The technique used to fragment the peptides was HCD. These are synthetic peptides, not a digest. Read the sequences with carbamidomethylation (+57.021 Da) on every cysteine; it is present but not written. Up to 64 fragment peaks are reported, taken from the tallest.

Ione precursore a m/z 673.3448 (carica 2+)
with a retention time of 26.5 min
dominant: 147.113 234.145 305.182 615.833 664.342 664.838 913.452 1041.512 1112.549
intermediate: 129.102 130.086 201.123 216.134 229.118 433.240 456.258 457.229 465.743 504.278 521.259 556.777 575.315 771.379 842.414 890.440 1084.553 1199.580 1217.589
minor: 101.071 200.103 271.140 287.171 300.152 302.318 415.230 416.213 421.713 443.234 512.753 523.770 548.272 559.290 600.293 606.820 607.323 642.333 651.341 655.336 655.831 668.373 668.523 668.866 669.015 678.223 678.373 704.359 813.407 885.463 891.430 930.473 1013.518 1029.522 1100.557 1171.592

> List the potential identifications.
DLARWEAAQASK
P(correct): 0.99

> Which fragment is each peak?
y11^2+ 615.833; prec-NH3^2+ 664.838; y2 234.145; prec-H2O^2+ 664.342; y3 305.182; b10 1112.549; b9 1041.512; b8 913.452; y1 147.113; y1-H2O 129.102; b11 1199.580; b6 771.379; b9^2+ 521.259; b7 842.414; b10^2+ 556.777; y6 575.315; b8^2+ 457.229; y2-H2O 216.134; a10 1084.553; y4 433.240; y5 504.278; a2 201.123; y1-NH3 130.086; b2 229.118; y8 890.440; b4 456.258; y4-NH3 416.213; AQ internal 200.103; b7^2+ 421.713; b11^2+ 600.293; y10^2+ 559.290; y7 704.359; a8 885.463; b5 642.333; a9 1013.518; y3-H2O 287.171; y4-H2O 415.230; a11 1171.592; AAQ internal 271.140; y10-NH3 1100.557; y11-NH3^2+ 607.323; b3 300.152; immonium Q 101.071; y9^2+ 523.770

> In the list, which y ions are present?
y1, y2, y3, y4, y5, y6, y7, y8, y9, y10 and y11.

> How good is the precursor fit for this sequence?
Theory gives m/z 673.3466; the error is then -2.6 ppm.